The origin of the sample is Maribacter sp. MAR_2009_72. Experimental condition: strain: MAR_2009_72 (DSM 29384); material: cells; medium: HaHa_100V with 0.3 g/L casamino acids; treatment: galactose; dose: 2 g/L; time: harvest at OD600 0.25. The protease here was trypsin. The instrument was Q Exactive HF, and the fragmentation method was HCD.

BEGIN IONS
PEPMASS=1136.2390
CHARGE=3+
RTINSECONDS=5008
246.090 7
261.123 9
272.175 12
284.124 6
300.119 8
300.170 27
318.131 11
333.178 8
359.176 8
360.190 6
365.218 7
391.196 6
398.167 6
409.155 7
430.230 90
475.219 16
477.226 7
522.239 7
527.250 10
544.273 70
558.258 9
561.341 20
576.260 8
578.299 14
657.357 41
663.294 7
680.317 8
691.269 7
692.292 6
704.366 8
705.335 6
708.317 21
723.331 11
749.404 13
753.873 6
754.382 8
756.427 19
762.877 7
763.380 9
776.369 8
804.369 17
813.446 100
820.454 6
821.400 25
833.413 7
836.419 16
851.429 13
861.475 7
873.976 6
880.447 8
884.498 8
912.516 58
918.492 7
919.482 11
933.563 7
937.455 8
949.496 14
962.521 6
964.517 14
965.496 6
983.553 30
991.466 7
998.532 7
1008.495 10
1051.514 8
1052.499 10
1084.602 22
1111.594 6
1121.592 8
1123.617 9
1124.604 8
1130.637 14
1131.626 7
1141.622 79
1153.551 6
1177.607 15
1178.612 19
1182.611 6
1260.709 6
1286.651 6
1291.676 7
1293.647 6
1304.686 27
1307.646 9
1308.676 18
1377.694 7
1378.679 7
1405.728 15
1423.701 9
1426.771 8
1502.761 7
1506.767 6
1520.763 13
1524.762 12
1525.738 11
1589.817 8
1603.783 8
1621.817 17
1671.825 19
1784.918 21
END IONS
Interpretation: LWMNYLKPYVDTFITDTYGTAVGVINPDAK at M+1 90%
PTMs: none
Molecular formula: C159H237N35O46S
Monoisotopic mass: 3404.7003 Da
Fragment annotation: 813.446 y8, 430.230 y4, 1141.622 y12, 544.273 y5, 912.516 y9, 657.357 y6, 983.553 y10, 300.170 b2, 1304.686 y13, 821.400 b6, 1084.602 y11, 708.317 b5, 1784.918 b14, 756.427 y7, 1671.825 b13, 1308.676 b10, 804.369 b6-NH3, 1621.817 y16, 475.219 int PYVD, 836.419 b13++, 1405.728 y14, 949.496 b7, 1520.763 y15, 272.175 a2, 1524.762 b12, 723.331 int PYVDTF, 318.131 int TDT, 527.250 b4-H2O, 1423.701 b11, 763.380 b12++ isotope, 1123.617 y12-H2O, 261.123 int PY, 1603.783 y16-H2O, 1051.514 b17++, 333.178 y3, 1124.604 y12-NH3, 300.119 int TDT-H2O, 246.090 int MN, 762.877 b12++, 1502.761 y15-H2O, 522.239 int MNYL, 409.155 int MNY, 391.196 int NYL, 284.124 int PDA, 398.167 int NPDA, 360.190 int PYV, 753.873 b12-H2O++